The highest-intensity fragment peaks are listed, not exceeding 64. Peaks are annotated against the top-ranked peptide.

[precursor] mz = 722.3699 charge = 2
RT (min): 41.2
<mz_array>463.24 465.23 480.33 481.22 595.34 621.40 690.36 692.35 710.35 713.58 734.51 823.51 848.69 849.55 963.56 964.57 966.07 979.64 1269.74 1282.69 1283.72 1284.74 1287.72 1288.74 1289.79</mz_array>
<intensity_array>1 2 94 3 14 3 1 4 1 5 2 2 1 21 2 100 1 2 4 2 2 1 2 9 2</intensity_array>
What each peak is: 480.33 (y_4); 595.34 (y_5); 465.23 (b_1); 621.40 (b_3); 734.51 (b_4); 849.55 (b_5); 964.57 (b_6); 1269.74 (b_9); 692.35 (y_6-H2O); 713.58 (parent-H2O++); 481.22 (y_4 13C)
Peptide: (tmtpro)-C(cam)GVIDDPAHR
Confidence: confident
PTMs: a TMTpro tag on the N-terminus and carbamidomethylation on C1; Error: -0.6 ppm; Explained intensity: 89%; Backbone bonds with an ion: 6 of 9; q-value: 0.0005; Protein match: Phosphatase (DEJ46_25695, A0A5P2AX22); Measured neutral mass: 1442.725 Da; Residues the ladder does not order: G2-V3, P7-H9

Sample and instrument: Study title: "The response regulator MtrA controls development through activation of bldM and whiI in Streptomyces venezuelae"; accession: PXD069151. The specimen is from Streptomyces venezuelae. Conditions of this sample: strain: NRRL B-65442; material: mycelium from agar colonies; time: 5 days; mixed channels: wild type and mtrA deletion, each on MYM agar and R2YE agar; genome: NZ_CP018074.1. Protein digestion was performed with trypsin. For these measurements the instrument was Orbitrap Eclipse and fragmentation was done by CID. Fragments were measured at unit resolution, so match them within 0.5 m/z.